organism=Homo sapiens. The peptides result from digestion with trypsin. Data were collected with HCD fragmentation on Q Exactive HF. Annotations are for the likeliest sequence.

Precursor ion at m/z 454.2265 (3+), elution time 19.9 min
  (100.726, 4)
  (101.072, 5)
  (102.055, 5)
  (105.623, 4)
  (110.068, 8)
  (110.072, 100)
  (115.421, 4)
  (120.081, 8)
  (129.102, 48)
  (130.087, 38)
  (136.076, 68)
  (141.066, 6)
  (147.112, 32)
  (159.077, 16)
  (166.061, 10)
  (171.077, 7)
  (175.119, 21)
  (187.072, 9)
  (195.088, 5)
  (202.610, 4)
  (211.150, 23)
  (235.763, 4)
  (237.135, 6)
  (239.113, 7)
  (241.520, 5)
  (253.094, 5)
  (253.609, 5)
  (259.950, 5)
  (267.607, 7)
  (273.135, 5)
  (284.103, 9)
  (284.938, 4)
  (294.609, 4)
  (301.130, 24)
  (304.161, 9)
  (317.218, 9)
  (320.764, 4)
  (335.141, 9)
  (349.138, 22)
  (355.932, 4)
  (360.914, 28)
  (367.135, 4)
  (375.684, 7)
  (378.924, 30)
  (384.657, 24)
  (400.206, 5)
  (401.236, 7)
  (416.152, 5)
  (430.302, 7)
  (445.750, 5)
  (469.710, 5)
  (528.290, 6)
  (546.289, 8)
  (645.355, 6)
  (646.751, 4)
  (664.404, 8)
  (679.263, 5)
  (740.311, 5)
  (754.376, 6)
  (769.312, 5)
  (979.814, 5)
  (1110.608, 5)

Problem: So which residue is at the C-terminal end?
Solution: K = lysine.

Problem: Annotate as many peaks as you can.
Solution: y1 147.11, y3 317.22, y4 430.30, y6 664.40, y7²⁺ 401.24, b2 301.13, b3 416.15, b6²⁺ 349.14, b7²⁺ 384.66, y1-H2O 129.10, y1-NH3 130.09, b6-H2O 679.26, a2 273.14, int HD 253.09, Imm-H 110.07, Imm-Y 136.08

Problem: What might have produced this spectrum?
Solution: {"YHDGSHAYIGLK": 0.99}

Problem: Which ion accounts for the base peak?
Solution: What appears at m/z 110.072 is Imm-H, namely the immonium ion of histidine.

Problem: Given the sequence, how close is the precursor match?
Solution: Using the theoretical m/z of 454.2263, one obtains an error of +0.4 ppm.

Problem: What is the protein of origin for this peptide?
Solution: von Willebrand factor (VWF, P04275), residues 1321 to 1332.